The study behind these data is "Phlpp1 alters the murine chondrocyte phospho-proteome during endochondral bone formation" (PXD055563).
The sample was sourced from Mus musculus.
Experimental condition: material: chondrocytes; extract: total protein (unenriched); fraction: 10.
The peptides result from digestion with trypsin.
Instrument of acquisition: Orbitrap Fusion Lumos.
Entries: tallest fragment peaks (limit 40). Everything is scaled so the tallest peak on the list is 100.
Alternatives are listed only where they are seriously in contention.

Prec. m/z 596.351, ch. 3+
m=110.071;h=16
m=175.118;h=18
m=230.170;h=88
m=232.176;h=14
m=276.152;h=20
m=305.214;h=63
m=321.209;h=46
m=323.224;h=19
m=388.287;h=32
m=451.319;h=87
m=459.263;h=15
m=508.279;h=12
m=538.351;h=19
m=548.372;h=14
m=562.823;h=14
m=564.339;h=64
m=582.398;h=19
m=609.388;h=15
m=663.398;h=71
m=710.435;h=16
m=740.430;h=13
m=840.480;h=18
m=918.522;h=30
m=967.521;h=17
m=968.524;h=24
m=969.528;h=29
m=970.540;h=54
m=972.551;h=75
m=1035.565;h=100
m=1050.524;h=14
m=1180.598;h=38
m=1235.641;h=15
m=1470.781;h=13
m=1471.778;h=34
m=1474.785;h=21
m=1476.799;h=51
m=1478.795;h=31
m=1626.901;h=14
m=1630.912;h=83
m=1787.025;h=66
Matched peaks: 451.32 -> y1, 663.40 -> y3, 1050.52 -> y6, 562.82 -> b4++, 305.21 -> whole tag
Possible peptides:
  [TMTpro]-K[TMTpro]EEEPDK[TMTpro]: 90%
Calculated monoisotopic mass: 1786.0294 Da; Share of listed intensity explained: 18%; Bond coverage: 3 of 6; Observed mass: 1786.031 Da; Stretches of unproven order: P5-D6